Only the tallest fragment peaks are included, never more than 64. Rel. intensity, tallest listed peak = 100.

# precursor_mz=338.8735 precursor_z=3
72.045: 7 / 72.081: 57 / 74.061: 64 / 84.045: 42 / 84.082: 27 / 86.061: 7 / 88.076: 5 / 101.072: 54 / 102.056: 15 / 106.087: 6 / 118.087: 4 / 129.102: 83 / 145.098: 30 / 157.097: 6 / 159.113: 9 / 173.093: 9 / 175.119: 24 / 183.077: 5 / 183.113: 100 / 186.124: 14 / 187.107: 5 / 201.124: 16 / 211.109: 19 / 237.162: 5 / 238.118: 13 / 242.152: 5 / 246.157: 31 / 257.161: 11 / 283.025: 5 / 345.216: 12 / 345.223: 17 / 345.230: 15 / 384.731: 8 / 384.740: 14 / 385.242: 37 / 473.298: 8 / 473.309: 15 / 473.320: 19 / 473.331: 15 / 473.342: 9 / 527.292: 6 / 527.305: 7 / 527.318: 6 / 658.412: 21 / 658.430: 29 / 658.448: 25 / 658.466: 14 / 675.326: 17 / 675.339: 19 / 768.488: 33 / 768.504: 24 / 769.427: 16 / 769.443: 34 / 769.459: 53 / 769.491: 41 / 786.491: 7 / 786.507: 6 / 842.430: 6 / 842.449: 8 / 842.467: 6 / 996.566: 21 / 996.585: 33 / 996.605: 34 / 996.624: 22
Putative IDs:
* EVQGKKVAR (very strong, 99%)
Molecular formula: C43H79N15O13
Theoretical neutral mass: 1013.5982 Da
Mass error: +0.5 ppm
Explained intensity: 34%
Backbone bonds with an ion: 6 of 8
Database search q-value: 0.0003
Protein: DNA-directed RNA polymerases I and III subunit RPAC1 (POLR1C, O15160)
Protein positions: 266-274
Species: Homo sapiens
Residues the ladder does not order: E1-V2, G4-K5
Ion assignments:
72.045: 7 [?] / 72.081: 57 [Imm-V] / 74.061: 64 [?] / 84.045: 42 [Imm-E-18] / 84.082: 27 [Imm-K-17] / 86.061: 7 [?] / 88.076: 5 [?] / 101.072: 54 [Imm-Q] / 102.056: 15 [a1] / 106.087: 6 [?] / 118.087: 4 [?] / 129.102: 83 [?] / 145.098: 30 [?] / 157.097: 6 [?] / 159.113: 9 [?] / 173.093: 9 [?] / 175.119: 24 [y1] / 183.077: 5 [?] / 183.113: 100 [?] / 186.124: 14 [?] / 187.107: 5 [?] / 201.124: 16 [a2] / 211.109: 19 [b2-18] / 237.162: 5 [y4^2] / 238.118: 13 [?] / 242.152: 5 [?] / 246.157: 31 [y2] / 257.161: 11 [?] / 283.025: 5 [?] / 345.216: 12 [?] / 345.223: 17 [y3] / 345.230: 15 [?] / 384.731: 8 [?] / 384.740: 14 [?] / 385.242: 37 [y7-17^2] / 473.298: 8 [?] / 473.309: 15 [?] / 473.320: 19 [y4] / 473.331: 15 [?] / 473.342: 9 [?] / 527.292: 6 [?] / 527.305: 7 [?] / 527.318: 6 [?] / 658.412: 21 [?] / 658.430: 29 [y6] / 658.448: 25 [?] / 658.466: 14 [?] / 675.326: 17 [?] / 675.339: 19 [?] / 768.488: 33 [?] / 768.504: 24 [?] / 769.427: 16 [?] / 769.443: 34 [?] / 769.459: 53 [b7] / 769.491: 41 [?] / 786.491: 7 [y7] / 786.507: 6 [?] / 842.430: 6 [?] / 842.449: 8 [?] / 842.467: 6 [?] / 996.566: 21 [?] / 996.585: 33 [?] / 996.605: 34 [?] / 996.624: 22 [?]

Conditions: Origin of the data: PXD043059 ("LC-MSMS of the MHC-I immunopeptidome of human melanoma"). The sample is from Homo sapiens. The sample: extract: MHC class I immunoprecipitated peptides. Protease digestion: not performed. The peptides were measured on orbitrap.